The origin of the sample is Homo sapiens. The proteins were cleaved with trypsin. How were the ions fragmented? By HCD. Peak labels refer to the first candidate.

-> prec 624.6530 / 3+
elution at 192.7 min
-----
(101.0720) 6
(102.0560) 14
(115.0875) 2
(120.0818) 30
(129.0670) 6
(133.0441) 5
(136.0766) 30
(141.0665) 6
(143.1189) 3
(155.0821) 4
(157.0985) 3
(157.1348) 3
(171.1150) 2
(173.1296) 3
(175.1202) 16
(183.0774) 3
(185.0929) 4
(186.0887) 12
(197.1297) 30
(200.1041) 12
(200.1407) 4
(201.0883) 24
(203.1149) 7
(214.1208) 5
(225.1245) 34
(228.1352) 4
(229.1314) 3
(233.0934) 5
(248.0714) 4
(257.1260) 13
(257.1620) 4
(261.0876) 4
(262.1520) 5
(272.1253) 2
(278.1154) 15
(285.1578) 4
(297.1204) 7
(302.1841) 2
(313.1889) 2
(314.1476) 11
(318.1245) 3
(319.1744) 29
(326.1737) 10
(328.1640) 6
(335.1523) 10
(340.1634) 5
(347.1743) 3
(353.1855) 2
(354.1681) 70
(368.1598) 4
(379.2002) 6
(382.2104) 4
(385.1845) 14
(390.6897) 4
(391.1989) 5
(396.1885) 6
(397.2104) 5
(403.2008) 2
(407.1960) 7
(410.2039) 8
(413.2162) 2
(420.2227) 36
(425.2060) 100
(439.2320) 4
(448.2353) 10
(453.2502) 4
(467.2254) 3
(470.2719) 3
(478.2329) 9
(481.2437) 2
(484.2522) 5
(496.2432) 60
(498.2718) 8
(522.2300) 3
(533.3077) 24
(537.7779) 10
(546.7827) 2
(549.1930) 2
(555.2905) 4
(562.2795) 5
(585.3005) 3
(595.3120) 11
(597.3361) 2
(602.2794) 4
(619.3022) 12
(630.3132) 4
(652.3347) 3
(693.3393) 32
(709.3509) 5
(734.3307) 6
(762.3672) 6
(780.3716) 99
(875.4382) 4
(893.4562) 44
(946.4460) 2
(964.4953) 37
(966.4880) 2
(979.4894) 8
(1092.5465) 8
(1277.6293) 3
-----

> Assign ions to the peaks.
175.1202  y1 +R
262.1520  y2 +S
319.1744  y3 +G
420.2227  y4 +T
533.3077  y5 +L
693.3393  y6 +C[Carbamidomethyl]
347.1743  y6++
780.3716  y7 +S
390.6897  y7++
893.4562  y8 +L
964.4953  y9 +A
1092.5465  y10 +Q
546.7827  y10++
1277.6293  y13 +GGA
225.1245  b2 +[Gln->pyro-Glu]-QL
354.1681  b3 +E
425.2060  b4 +A
496.2432  b5 +A
595.3120  b6 +V
652.3347  b7 +G
709.3509  b8 +G
979.4894  b11 +AQA
762.3672  y7-H2O
875.4382  y8-H2O
537.7779  y10-H2O++
630.3132  y13-H2O++
407.1960  b4-H2O
478.2329  b5-H2O
197.1297  a2
326.1737  a3
397.2104  a4
129.0670  internal GA
143.1189  internal AV-CO
157.0985  internal VG
171.1150  internal AV
183.0774  internal EA-H2O
186.0887  internal GGA
200.1041  internal AQ
201.0883  internal EA
214.1208  internal VGG
228.1352  internal AVG
248.0714  internal SC[Carbamidomethyl]
257.1260  internal GAQ
272.1253  internal EAA
285.1578  internal AVGG
313.1889  internal QAL
314.1476  internal GGAQ
328.1640  internal GAQA
101.0720  Q immonium
102.0560  E immonium
133.0441  C(cam) immonium

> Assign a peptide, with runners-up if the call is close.
[Gln->pyro-Glu]-QLEAAVGGAQALSC[Carbamidomethyl]LTGSR [high, 99%]

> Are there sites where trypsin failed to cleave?
No.